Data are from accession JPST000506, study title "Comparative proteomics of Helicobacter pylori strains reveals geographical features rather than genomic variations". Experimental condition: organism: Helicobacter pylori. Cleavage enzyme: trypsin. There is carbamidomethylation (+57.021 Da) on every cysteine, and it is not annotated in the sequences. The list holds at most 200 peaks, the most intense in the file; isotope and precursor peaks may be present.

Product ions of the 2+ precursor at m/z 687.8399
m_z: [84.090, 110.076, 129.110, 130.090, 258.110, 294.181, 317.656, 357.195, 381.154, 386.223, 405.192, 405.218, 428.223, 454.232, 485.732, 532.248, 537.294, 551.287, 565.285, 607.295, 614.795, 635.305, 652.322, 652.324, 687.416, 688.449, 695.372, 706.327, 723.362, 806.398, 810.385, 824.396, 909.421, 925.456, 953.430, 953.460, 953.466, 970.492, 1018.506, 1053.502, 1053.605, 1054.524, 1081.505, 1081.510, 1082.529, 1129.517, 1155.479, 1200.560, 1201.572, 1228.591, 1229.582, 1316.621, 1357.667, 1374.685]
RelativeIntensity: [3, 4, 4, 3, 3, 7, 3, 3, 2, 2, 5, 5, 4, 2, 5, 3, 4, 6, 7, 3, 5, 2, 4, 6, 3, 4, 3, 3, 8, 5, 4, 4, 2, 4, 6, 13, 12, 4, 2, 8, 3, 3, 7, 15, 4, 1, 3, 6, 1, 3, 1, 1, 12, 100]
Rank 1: RAEAHSATEQFK
Chance of being right: 0.75
Alternatives: nothing close
Precursor neutral mass: 1373.665 Da
Ions assigned: y2 = 294.18 | y4 = 551.29 | y5 = 652.32 | y7 = 810.39 | y9 = 1018.51 | b3 = 357.20 | b4 = 428.22 | b5 = 565.29 | b6 = 652.32 | b7 = 723.36 | b8 = 824.40 | b9 = 953.43 | b10 = 1081.51 | b11 = 1228.59 | b11++ = 614.80 | y3-NH3 = 405.22 | y5-NH3 = 635.31 | y10-H2O = 1129.52 | y11-H2O = 1200.56 | b6-H2O++ = 317.66 | b7-NH3 = 706.33 | b8-H2O = 806.40 | b10-H2O++ = 532.25 | a5 = 537.29 | a9 = 925.46 | a10 = 1053.50 | precursor = 1374.69 | y11-H2O iso1 = 1201.57